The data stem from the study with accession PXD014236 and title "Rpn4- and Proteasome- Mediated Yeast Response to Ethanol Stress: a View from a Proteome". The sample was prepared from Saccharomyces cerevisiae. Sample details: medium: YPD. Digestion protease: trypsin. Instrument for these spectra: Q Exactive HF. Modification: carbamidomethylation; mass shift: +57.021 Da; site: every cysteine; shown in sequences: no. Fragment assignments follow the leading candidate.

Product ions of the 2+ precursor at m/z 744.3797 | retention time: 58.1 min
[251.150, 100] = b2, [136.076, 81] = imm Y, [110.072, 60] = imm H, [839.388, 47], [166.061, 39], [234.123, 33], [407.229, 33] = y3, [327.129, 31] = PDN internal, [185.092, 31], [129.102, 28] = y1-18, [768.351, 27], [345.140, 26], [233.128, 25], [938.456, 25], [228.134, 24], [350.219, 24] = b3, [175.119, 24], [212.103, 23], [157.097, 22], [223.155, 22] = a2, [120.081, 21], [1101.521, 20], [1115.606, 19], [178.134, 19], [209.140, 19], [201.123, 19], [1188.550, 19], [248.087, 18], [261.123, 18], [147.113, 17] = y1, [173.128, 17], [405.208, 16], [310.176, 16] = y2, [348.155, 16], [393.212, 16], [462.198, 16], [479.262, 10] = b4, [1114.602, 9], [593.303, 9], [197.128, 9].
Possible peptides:
* LHVELPDNYPYK 99%
Mods: none | Molecular formula: C70H102N16O20 | Precursor mass error: -0.5 ppm | Protein: Ubiquitin-conjugating enzyme E2-24 kDa (UBC8, P28263) | Protein's organism: Saccharomyces cerevisiae | Order not shown by the fragments: L1-H2, L5-Y9